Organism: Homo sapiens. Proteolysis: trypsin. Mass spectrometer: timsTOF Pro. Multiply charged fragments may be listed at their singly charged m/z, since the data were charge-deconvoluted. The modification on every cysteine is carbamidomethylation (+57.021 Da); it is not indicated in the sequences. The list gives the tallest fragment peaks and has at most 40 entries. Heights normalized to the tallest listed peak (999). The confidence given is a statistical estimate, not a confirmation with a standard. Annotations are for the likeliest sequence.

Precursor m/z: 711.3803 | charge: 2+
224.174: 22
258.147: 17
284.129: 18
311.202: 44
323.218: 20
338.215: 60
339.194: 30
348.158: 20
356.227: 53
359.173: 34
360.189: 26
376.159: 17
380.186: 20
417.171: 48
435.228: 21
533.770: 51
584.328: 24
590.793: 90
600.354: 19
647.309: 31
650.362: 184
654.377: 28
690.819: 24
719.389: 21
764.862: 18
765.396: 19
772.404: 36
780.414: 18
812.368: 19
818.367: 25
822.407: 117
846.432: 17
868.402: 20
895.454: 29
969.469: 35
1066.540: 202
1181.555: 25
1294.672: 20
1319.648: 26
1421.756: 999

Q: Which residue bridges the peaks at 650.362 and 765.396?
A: For a gap of 115.034, the match is asparagine (N) with deamidation, with residue mass 115.027.

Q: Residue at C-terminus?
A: Arginine, symbol R.

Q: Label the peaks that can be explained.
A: 650.362 = y5 | 765.396 = y6 +N[+0.9840] | 822.407 = y7 +G | 969.469 = y8 +F | 1066.540 = y9 +P | 533.770 = y9²⁺ | 590.793 = y10²⁺ +N | 356.227 = b3 +KLN | 600.354 = b5 +PF | 772.404 = b7 +GN[+0.9840] | 224.174 = b2-H2O | 338.215 = b3-H2O | 1421.756 = parent | 359.173 = NPF internal

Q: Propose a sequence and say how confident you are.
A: KLNPFGN[+0.9840]TFLNR
P(correct): 99%

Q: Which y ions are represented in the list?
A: y5, y6, y7, y8, y9 and y10.

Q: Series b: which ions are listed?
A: b3, b5 and b7.

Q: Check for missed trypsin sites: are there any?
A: The count is 1, after K1.